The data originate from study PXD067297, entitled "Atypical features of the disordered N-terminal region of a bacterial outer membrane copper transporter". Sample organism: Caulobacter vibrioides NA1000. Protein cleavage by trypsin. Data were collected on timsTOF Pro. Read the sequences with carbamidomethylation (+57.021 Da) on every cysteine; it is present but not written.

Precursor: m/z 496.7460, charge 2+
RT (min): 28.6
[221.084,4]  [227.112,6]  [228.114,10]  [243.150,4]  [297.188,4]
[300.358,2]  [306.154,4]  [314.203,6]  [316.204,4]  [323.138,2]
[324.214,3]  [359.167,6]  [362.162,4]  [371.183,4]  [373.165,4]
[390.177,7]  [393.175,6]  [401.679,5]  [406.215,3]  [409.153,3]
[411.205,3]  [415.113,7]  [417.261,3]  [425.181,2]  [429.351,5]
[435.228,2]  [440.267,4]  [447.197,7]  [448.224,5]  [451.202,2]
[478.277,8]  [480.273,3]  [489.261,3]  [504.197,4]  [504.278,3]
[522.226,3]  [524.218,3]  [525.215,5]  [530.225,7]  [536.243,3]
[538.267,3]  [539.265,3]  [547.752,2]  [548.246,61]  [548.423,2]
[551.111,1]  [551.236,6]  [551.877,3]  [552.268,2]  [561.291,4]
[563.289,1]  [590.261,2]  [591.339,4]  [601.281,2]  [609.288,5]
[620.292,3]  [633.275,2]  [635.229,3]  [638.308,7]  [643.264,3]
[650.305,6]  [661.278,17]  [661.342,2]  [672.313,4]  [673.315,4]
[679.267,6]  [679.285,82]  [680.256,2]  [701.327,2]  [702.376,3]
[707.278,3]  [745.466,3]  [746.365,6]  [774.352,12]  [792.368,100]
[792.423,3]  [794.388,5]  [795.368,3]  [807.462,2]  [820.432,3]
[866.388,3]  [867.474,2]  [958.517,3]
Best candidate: SILMTGYAH (0.99)
PTMs: none
Matched intensity: 54%
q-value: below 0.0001
Protein: Outer membrane protein assembly factor BamD (bamD, Q9A6U9)
Observed mass: 991.477 Da
Peptide ends: one end was not made by the enzyme
Order not fixed by the main ion series: S1-I2, A8-H9
Peak assignments: 792.368 -> y7, 679.285 -> y6, 548.246 -> y5, 661.278 -> y6-H2O, 774.352 -> y7-H2O, 390.177 -> y3, 447.197 -> y4, 314.203 -> b3, 393.175 -> internal TGYA, 227.112 -> y2